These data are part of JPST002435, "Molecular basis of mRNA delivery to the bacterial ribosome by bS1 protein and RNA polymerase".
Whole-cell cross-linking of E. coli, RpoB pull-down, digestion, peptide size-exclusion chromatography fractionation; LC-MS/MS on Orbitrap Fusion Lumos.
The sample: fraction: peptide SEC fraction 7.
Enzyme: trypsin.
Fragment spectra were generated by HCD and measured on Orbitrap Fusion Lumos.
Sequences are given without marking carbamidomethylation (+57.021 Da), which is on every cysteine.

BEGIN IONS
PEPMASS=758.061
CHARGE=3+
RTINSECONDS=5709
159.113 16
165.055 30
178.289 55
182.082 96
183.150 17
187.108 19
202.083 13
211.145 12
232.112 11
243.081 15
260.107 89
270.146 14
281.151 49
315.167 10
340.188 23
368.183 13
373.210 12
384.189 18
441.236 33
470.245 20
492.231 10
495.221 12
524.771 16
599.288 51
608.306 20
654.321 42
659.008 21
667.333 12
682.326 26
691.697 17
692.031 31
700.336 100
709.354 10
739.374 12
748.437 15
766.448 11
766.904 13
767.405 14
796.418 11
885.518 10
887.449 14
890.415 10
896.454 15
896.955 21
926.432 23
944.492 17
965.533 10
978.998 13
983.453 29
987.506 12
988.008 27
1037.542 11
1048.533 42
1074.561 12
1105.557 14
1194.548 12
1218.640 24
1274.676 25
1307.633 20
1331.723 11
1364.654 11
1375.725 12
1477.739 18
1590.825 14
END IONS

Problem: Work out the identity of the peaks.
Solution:
mz,ion
182.08,y1 +Y
281.15,y2 +V
368.18,y3 +S
965.53,y9
260.11,b2 +VC
470.25,b4 +PI
599.29,b5 +E
700.34,b6 +T
926.43,b8 +PE
983.45,b9 +G
1194.55,b11 +PN
1307.63,b12 +I
1364.65,b13 +G
1477.74,b14 +L
1590.83,b15 +I
682.33,b6-H2O
232.11,a2
159.11,int. SV-CO
183.15,int. PI-CO
187.11,int. SV
202.08,int. NS
211.15,int. PI
315.17,int. INS
340.19,int. PIE
441.24,int. PIET
495.22,int. PEGPN
608.31,int. PEGPNI
667.33,int. PIETPE

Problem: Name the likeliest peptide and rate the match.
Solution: VCPIETPEGPNIGLINSLSVY (0.99)